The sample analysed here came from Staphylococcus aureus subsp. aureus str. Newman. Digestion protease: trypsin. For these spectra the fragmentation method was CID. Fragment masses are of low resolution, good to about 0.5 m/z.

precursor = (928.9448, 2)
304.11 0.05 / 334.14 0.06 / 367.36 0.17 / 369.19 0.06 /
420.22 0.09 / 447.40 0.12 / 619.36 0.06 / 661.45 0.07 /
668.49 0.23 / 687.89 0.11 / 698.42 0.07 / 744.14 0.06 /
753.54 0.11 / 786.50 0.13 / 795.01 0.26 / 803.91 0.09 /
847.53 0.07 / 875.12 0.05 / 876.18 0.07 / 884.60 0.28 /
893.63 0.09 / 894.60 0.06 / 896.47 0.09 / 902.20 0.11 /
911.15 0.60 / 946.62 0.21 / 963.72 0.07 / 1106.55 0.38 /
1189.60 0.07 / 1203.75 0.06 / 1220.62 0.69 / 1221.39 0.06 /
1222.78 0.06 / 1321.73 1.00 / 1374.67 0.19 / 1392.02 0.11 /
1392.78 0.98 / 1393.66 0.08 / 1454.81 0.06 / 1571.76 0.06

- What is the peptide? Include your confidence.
  YSTIATNC(+57.02)YDTAEVIK(+8.01)
Confidence in the match: confident

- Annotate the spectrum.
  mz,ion
367.36,y3 +VIK(+8.01)
668.49,y6 +TAE
946.62,y8 +YD
1106.55,y9 +C(+57.02)
1220.62,y10 +N
1321.73,y11 +T
661.45,y11^2
1392.78,y12 +A
753.54,y13^2 +I
803.91,y14^2 +T
847.53,y15^2 +S
1189.60,b10
1203.75,y10-NH3
1374.67,y12-H2O
687.89,y12-H2O^2
795.01,y14-H2O^2
334.14,b3-H2O
447.40,b4-H2O
619.36,b6-H2O
1571.76,b14-H2O
1393.66,y12+i

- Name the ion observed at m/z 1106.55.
  For m/z 1106.55, the assignment is y9: the last 9 residues (CYDTAEVIK), charge 1+.

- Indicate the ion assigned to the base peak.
  The ion y11 accounts for m/z 1321.73: the last 11 residues (TNCYDTAEVIK), charge 1+.

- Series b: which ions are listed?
  b10.

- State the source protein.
  Uncharacterized protein (NWMN_1196, A0A0H3KG60), residues 46 to 61.